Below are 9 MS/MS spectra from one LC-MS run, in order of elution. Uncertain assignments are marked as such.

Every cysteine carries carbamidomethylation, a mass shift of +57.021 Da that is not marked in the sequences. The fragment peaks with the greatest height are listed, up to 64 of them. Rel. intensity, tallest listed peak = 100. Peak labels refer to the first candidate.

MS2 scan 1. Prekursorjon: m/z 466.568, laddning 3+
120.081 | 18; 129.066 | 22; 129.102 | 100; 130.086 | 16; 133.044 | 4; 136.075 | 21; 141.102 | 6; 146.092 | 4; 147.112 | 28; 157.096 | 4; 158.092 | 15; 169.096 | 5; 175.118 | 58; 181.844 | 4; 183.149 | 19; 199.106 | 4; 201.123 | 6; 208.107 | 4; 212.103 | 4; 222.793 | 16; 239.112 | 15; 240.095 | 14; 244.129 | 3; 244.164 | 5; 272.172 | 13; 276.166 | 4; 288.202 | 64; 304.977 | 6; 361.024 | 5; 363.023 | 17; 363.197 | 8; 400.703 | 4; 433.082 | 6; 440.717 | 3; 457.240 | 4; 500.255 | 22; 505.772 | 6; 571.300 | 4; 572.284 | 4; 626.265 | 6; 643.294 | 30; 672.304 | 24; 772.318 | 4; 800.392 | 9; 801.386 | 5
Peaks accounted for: 175.118 (y1 +R), 363.197 (y3 +TS), 500.255 (y4 +H), 672.304 (y6 +GD), 800.392 (y7 +K), 400.703 (y7^2), 457.240 (y8^2 +L), 505.772 (y9^2 +P), 571.300 (y10^2 +M), 158.092 (y1-NH3), 239.112 (b2-H2O), 240.095 (b2-NH3), 440.717 (b8-H2O^2)
Rank 1: QQMPLKGDHTSR, 0.99

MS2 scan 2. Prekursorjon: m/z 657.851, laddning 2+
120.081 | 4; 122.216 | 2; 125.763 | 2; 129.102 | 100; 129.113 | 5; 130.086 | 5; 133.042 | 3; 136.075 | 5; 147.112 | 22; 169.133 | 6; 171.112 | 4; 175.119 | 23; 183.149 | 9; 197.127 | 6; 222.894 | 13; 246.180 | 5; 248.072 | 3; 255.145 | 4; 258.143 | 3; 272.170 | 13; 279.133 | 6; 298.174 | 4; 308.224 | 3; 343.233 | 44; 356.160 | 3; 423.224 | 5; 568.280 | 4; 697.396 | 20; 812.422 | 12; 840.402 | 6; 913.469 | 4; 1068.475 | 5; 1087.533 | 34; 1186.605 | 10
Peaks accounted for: 175.119 (y1 +R), 272.170 (y2 +P), 697.396 (y6), 812.422 (y7 +N[Deamidated]), 913.469 (y8 +T), 1087.533 (y10 +SS), 1186.605 (y11 +V), 255.145 (y2-NH3), 298.174 (b3-NH3), 129.113 (imm(R))
Rank 1: KVSSTN[Deamidated]NTPIPR, 0.98

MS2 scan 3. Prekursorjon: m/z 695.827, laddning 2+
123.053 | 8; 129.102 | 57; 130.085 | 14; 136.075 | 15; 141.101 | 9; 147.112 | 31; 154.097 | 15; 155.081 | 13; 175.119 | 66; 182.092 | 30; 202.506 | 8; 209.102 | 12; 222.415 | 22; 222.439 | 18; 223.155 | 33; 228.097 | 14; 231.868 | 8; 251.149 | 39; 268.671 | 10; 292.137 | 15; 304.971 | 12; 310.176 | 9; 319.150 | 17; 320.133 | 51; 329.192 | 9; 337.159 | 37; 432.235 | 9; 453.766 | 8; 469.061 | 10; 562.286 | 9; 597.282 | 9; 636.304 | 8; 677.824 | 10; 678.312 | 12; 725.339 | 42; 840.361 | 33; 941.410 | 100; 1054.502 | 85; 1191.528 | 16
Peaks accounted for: 175.119 (y1 +R), 597.282 (y4 +YMQ), 725.339 (y5 +Q), 840.361 (y6 +N[Deamidated]), 941.410 (y7 +T), 1054.502 (y8 +L), 337.159 (b3 +QAH), 182.092 (b2-H2O), 319.150 (b3-H2O), 320.133 (b3-NH3), 432.235 (b4-H2O), 209.102 (internal AH), 223.155 (internal HL-CO), 251.149 (internal HL), 136.075 (imm(Y))
Rank 1: QAHLTN[Deamidated]QYMQR, 0.99

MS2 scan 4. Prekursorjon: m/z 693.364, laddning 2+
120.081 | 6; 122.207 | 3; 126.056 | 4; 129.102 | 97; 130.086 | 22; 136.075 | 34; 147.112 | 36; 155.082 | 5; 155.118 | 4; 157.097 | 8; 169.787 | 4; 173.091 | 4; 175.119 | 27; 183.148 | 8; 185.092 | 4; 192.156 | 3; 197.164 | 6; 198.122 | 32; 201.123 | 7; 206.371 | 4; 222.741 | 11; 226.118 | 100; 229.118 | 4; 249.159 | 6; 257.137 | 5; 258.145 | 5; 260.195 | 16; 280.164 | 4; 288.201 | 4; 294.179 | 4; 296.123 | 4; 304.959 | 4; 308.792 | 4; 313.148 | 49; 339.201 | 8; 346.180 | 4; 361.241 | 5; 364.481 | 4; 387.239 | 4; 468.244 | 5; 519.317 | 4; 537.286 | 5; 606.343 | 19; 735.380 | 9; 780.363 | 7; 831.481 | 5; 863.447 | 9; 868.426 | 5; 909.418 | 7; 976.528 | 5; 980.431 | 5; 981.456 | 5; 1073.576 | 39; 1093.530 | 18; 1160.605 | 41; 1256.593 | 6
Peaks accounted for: 147.112 (y1 +K), 260.195 (y2 +L), 361.241 (y3 +T), 519.317 (y5 +SA), 606.343 (y6 +S), 735.380 (y7 +E), 863.447 (y8 +Q), 976.528 (y9 +L), 1073.576 (y10 +P), 537.286 (y10^2), 1160.605 (y11 +S), 226.118 (b2 +PQ), 313.148 (b3 +S), 129.102 (y1-H2O), 130.086 (y1-NH3), 296.123 (b3-NH3), 198.122 (a2), 155.082 (internal AT-H2O), 157.097 (internal SP-CO), 173.091 (internal AT), 185.092 (internal SP), 339.201 (internal PLQ), 468.244 (internal PLQE)
Rank 1: PQSPLQESSATLK, 0.99

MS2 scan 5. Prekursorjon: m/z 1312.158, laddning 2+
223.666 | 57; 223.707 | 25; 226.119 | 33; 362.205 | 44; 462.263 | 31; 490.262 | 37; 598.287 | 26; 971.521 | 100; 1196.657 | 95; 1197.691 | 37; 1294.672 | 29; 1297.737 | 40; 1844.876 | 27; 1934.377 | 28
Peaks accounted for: 362.205 (y3 +SQK), 490.262 (y4 +Q), 971.521 (y8), 1196.657 (y10 +PK), 1297.737 (y11 +T), 598.287 (b6), 226.119 (b3-H2O)
Rank 1: VGSPQEEQNVQETPKPWVVQSQK via the M+1 peak, 0.90

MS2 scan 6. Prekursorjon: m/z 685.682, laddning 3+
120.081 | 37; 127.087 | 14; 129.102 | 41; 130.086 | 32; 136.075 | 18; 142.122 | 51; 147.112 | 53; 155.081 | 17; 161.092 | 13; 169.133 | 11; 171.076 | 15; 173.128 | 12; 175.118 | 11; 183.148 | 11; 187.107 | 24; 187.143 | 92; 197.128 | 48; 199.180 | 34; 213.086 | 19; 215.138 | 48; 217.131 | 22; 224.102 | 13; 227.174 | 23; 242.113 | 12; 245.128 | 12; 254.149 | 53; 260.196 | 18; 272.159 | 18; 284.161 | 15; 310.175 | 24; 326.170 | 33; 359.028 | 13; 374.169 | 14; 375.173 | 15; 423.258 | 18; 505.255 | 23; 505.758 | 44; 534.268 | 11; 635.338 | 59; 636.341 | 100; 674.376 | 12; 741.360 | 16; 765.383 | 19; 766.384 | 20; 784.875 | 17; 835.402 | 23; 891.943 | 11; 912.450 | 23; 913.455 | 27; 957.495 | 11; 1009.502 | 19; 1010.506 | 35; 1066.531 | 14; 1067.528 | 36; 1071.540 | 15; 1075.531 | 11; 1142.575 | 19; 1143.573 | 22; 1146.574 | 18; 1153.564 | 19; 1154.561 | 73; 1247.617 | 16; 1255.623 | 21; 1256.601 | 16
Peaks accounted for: 147.112 (y1 +K), 260.196 (y2 +I), 1075.531 (y10), 1146.574 (y11 +A), 1247.617 (y12 +T), 741.360 (y14^2 +SF), 784.875 (y15^2 +S), 835.402 (y16^2 +T), 891.943 (y17^2 +L), 272.159 (b3 +ASI), 129.102 (y1-H2O), 130.086 (y1-NH3), 215.138 (y4-NH3^2), 254.149 (b3-H2O), 120.081 (imm(F))
Rank 1: ASILTSSFTAEDDRGGSVIK via the M+1 peak, 0.90

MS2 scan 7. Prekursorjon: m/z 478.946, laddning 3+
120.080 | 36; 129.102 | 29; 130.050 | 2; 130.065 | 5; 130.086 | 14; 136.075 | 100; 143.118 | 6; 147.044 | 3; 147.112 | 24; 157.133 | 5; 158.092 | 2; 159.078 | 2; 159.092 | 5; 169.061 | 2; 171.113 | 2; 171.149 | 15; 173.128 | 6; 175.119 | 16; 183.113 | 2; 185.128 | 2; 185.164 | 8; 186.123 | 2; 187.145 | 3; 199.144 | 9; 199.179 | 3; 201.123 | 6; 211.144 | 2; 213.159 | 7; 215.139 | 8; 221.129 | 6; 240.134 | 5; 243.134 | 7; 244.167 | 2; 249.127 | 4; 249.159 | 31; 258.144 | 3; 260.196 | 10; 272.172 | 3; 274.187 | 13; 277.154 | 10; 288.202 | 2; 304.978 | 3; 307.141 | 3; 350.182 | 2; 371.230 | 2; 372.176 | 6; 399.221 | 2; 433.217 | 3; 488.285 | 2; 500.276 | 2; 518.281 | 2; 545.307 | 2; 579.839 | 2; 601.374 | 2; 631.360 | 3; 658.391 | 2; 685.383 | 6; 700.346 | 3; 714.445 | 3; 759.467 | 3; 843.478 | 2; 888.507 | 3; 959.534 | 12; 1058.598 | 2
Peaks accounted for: 147.112 (y1 +K), 260.196 (y2 +I), 518.281 (y4 +EE), 631.360 (y5 +L), 759.467 (y6 +K), 888.507 (y7 +E), 959.534 (y8 +A), 1058.598 (y9 +V), 277.154 (b2 +YL), 129.102 (y1-H2O), 130.086 (y1-NH3), 371.230 (y3-H2O), 500.276 (y4-H2O), 249.159 (a2), 143.118 (internal VA-CO), 171.113 (internal VA), 171.149 (internal VV-CO), 185.164 (internal LV-CO), 199.144 (internal VV), 213.159 (internal LV), 215.139 (internal LE-CO), 240.134 (internal EK-H2O), 243.134 (internal LE), 258.144 (internal EK), 372.176 (internal LEE), 399.221 (internal VVAE), 136.075 (imm(Y))
Rank 1: YLVVAEKLEEIK via the M+1 peak, 0.99

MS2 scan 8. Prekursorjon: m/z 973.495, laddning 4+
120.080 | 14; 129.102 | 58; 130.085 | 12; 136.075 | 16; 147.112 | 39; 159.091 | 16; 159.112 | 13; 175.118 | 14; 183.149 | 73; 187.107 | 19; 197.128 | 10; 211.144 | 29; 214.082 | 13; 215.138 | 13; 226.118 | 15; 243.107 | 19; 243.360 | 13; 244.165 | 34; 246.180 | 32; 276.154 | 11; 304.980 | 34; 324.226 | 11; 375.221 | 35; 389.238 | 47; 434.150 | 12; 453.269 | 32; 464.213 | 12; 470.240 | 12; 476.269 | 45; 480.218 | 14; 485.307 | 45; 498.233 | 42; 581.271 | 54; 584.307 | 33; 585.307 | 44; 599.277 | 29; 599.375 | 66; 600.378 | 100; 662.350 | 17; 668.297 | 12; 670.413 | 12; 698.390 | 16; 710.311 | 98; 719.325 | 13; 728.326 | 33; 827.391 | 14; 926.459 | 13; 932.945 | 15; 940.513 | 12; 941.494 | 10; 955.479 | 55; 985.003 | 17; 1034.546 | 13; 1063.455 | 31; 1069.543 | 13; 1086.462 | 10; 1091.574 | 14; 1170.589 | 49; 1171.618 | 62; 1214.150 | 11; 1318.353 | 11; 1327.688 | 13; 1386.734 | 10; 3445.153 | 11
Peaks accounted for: 147.112 (y1 +K), 485.307 (y4 +PQL), 670.413 (y6 +GK), 585.307 (y16^3), 941.494 (y17^2 +Q), 985.003 (y18^2 +S), 1034.546 (y19^2 +V), 1214.150 (y22^2 +FVL), 187.107 (b2 +VS), 719.325 (b8), 129.102 (y1-H2O), 130.085 (y1-NH3), 226.118 (b3-H2O), 159.112 (a2), 120.080 (imm(F))
Rank 1: VSGSSDSVATLNSEEFVLVSQHTDATSIKDDGKPQLK via the M+1 peak, 0.75; VSGSSDSVATLN[Deamidated]SEEFVLVSQHTDATSIKDDGKPQLK, 0.15
The 1 Da shift has two readings: isotope or deamidation.

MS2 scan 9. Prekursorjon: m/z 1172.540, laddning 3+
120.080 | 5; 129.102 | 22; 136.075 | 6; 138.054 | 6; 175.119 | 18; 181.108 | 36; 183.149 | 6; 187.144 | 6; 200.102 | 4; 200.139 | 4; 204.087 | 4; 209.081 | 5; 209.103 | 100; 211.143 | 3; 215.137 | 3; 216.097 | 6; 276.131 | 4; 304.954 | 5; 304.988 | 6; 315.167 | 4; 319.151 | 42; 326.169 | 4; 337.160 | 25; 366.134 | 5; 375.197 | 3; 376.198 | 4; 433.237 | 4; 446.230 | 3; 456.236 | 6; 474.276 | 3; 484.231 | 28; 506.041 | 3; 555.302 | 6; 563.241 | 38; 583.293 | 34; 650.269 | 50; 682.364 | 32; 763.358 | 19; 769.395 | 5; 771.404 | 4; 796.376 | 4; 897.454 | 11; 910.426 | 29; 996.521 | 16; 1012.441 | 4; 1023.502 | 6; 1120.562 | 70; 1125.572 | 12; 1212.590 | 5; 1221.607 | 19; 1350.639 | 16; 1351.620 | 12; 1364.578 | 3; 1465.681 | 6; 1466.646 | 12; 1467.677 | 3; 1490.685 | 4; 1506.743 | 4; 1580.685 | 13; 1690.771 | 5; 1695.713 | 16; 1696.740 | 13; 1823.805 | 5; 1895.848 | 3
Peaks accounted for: 175.119 (y1 +R), 563.241 (y4 +PCM), 650.269 (y5 +S), 763.358 (y6 +L), 910.426 (y7 +F), 1023.502 (y8 +I), 1120.562 (y9 +P), 1221.607 (y10 +T), 1350.639 (y11 +E), 1465.681 (y12 +D), 1580.685 (y13 +D), 1695.713 (y14 +D), 1823.805 (y15 +K), 1012.441 (y17^2 +EA), 209.103 (b2 +HA), 337.160 (b3 +Q), 484.231 (b4 +F), 583.293 (b5 +V), 682.364 (b6 +V), 769.395 (b7 +S), 897.454 (b8 +Q), 996.521 (b9 +V), 1125.572 (b10 +E), 1212.590 (b11 +S), 1490.685 (b13 +YD), 1690.771 (b15 +EA), 1364.578 (y23-NH3^2), 319.151 (b3-H2O), 376.198 (b7-H2O^2), 1467.677 (b26-NH3^2), 181.108 (a2), 456.236 (a4), 555.302 (a5), 183.149 (internal PI-CO), 200.102 (internal AQ), 200.139 (internal AK), 211.143 (internal PI), 216.097 (internal SQ), 276.131 (internal QF), 315.167 (internal VSQ), 120.080 (imm(F)), 136.075 (imm(Y))
Rank 1: HAQFVVSQVESYDEAKDDDETPIFLSPCMR via the M+2 peak, 0.90

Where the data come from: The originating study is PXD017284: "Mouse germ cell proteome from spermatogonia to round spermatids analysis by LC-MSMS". The sample analysed here came from Mus musculus. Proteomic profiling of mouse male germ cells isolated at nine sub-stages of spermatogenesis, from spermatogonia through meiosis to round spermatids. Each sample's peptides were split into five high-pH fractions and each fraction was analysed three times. Recorded for this sample: material: male germ cells; fraction: fraction 2. For digestion, trypsin was used. Acquisition details: instrument Q Exactive HF, fragmentation HCD.